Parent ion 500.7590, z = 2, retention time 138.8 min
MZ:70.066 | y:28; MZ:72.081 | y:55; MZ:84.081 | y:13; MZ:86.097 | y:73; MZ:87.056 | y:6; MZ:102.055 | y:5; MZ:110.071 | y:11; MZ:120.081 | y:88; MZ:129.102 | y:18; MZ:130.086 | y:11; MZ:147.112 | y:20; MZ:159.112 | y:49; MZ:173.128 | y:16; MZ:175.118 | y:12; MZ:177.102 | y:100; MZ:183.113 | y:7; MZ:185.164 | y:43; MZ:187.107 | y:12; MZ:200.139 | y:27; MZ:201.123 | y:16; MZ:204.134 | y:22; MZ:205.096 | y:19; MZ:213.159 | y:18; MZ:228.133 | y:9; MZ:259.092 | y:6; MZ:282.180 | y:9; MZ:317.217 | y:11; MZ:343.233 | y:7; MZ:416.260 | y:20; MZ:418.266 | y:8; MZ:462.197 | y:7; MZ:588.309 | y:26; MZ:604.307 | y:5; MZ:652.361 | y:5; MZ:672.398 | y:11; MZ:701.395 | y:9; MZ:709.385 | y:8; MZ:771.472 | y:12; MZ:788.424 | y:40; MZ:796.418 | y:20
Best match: GFSGSFTIGK (confidence 0.99)
Mods: none
Molecular formula: C46H69N11O14
Precursor mass error: +0.9 ppm
Taxon: Danio rerio
Observed mass: 999.503 Da
Labelled peaks:
177.102 a2
120.081 imm. F
86.097 imm. L/I
204.134 y2
796.418 y8
147.112 y1
205.096 b2
129.102 y1-18
84.081 imm. K-17
187.107 y2-17
130.086 y1-17
317.217 y3
709.385 y7
418.266 y4
652.361 y6

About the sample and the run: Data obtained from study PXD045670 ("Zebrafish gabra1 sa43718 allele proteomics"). organism=Danio rerio. Proteins were cut into peptides with trypsin. What were the spectra measured on? Q Exactive.